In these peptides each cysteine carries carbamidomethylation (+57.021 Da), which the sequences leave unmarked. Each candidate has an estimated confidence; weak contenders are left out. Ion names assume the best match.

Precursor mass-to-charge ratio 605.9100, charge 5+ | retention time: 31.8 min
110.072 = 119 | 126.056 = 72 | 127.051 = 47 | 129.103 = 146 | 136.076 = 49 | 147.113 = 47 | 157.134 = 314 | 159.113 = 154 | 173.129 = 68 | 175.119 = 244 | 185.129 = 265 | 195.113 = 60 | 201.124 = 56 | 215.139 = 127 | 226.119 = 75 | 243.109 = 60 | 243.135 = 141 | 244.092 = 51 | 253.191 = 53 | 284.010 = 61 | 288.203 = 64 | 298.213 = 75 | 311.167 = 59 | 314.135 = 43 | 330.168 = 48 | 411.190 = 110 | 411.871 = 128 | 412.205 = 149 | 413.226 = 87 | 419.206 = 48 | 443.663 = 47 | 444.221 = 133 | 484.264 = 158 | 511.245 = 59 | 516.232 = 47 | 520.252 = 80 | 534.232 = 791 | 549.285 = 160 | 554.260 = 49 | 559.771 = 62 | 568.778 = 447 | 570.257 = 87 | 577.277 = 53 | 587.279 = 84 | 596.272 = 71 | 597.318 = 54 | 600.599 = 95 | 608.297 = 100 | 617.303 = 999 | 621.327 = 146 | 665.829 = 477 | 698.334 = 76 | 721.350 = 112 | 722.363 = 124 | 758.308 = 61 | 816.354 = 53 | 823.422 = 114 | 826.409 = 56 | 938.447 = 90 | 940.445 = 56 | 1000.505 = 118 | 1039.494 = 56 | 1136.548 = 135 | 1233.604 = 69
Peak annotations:
* 175.119 = y1
* 413.226 = y3
* 484.264 = y4
* 621.327 = y5
* 311.167 = y5^2
* 722.363 = y6
* 823.422 = y7
* 938.447 = y8
* 1039.494 = y9
* 520.252 = y9^2
* 1136.548 = y10
* 568.778 = y10^2
* 1233.604 = y11
* 617.303 = y11^2
* 411.871 = y11^3
* 665.829 = y12^2
* 444.221 = y12^3
* 185.129 = b2
* 298.213 = b3
* 511.245 = y9-H2O^2
* 559.771 = y10-H2O^2
* 608.297 = y11-H2O^2
* 721.350 = y13-NH3^2
* 157.134 = a2
* 173.129 = internal SL-CO
* 195.113 = internal PP
* 201.124 = internal SL
* 215.139 = internal IE-CO
* 226.119 = internal PQ
* 243.109 = internal NQ
* 243.135 = internal IE
* 244.092 = internal DQ
* 314.135 = internal PTD
* 330.168 = internal IES
* 411.190 = internal PPTD
* 516.232 = internal PTDTT
* 570.257 = internal PQTAGD
* 110.072 = imm H
* 412.205 = y11^3+i
Leading candidate: ALIESLNQKPQTAGDQPPPTDTTHATHR picked at isotope +1 (85%) / anything else (15%)
Calculated monoisotopic mass: 3023.5061 Da | Bond coverage: 13 of 27 | Protein match: DnaJ homolog subfamily B member 12 (DNAJB12, Q9NXW2) | Residues: 45-72 | Taxon: Homo sapiens | Neutral mass: 3024.514 Da (M+1 peak) | Stretches of unproven order: A1-L2, E4-Q16, T26-H27

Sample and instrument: The sample originates from Homo sapiens. Enzymatic digestion was performed using trypsin. Note that fragmentation was by HCD.